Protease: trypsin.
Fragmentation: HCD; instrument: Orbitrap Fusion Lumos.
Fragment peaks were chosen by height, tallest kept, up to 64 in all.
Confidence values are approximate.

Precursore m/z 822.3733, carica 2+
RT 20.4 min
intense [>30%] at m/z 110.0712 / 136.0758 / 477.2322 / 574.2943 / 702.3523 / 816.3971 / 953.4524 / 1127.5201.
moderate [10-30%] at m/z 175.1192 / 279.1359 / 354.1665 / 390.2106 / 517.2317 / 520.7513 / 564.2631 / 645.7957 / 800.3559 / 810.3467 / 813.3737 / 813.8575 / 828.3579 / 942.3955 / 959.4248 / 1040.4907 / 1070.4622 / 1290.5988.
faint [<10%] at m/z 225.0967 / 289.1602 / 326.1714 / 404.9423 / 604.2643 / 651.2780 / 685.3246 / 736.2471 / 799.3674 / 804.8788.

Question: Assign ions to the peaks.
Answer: y1 +R (175.1192) | y3 +GG (289.1602) | y4 +T (390.2106) | y6 +PS (574.2943) | y7 +Q (702.3523) | y8 +N (816.3971) | y9 +H (953.4524) | y10 +S (1040.4907) | y10++ (520.7513) | y11 +S (1127.5201) | y11++ (564.2631) | y12 +Y (1290.5988) | y12++ (645.7957) | b3 +(pyro)-QEI (354.1665) | b4 +Y (517.2317) | b5 +S (604.2643) | b7 +SH (828.3579) | b8 +N (942.3955) | b9 +Q (1070.4622) | y7-NH3 (685.3246) | y8-NH3 (799.3674) | b7-H2O (810.3467) | a3 (326.1714) | a7 (800.3559) | parent-H2O++ (813.3737) | parent-NH3++ (813.8575) | int(SH) (225.0967) | Imm-H (110.0712) | Imm-Y (136.0758)

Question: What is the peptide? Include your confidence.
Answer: (pyro)-QEIYSSHNQPSTGGR, probability 0.99

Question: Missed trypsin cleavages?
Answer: Count: 0.